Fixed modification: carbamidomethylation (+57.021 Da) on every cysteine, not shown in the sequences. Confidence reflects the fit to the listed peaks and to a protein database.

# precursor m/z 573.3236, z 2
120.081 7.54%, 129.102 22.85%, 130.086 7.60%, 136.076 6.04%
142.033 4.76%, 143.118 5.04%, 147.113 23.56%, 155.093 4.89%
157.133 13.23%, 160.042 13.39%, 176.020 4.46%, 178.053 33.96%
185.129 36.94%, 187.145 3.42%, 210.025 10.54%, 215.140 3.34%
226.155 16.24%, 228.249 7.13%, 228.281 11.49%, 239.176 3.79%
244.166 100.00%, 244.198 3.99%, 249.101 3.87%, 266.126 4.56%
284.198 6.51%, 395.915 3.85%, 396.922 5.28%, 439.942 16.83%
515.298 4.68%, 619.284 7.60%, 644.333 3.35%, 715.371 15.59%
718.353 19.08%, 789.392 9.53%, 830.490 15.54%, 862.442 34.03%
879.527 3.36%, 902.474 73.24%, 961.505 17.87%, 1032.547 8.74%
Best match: IAVFAERDPK - 90%
PTMs: none
Chemical formula: C52H84N14O15
Calculated mass: 1144.6241 Da
Mass error: +7.5 ppm
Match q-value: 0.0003
Order taken from the database: R7-D8
Ions assigned:
* 120.081 = imm. F
* 129.102 = y1-H2O+
* 130.086 = y1-NH3+
* 147.113 = y1+
* 157.133 = a2+
* 185.129 = b2+
* 226.155 = y2-H2O+
* 244.166 = y2+
* 284.198 = b3+
* 515.298 = y4+
* 644.333 = y5+
* 715.371 = y6+
* 862.442 = y7+
* 902.474 = b8+
* 961.505 = y8+
* 1032.547 = y9+

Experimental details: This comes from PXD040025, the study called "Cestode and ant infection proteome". The sample comes from Temnothorax nylanderi. Enzymatic digestion was performed using trypsin. Instrument used: Q Exactive HF. Fragmentation used: HCD.